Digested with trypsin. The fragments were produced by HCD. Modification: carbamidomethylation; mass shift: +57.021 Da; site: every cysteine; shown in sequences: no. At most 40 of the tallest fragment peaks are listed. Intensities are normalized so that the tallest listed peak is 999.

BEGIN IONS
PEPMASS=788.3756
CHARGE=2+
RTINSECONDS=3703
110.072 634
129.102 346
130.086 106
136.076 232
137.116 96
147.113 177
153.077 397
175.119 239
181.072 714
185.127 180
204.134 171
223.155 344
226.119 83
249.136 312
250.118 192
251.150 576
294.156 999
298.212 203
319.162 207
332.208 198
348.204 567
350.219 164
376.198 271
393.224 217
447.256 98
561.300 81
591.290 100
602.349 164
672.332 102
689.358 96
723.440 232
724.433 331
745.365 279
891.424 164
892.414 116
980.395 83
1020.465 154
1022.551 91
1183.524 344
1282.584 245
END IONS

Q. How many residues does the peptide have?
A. Number of residues: 13.

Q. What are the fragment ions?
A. y1 +K = 147.11, y2 +G = 204.13, y3 +D = 319.16, y4 +K = 447.26, y5 +N = 561.30, y6 +Q = 689.36, y8 +SD = 891.42, y9 +E = 1020.47, y10 +Y = 1183.52, y11 +V = 1282.58, b1 +[Carbamyl]-H = 181.07, b2 +L = 294.16, b3 +V = 393.22, y1-H2O = 129.10, y1-NH3 = 130.09, y6-NH3 = 672.33, a1 = 153.08, imm H = 110.07, imm Y = 136.08

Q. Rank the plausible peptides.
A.
#1 [Carbamyl]-HLVYESDQNKDGK, 0.99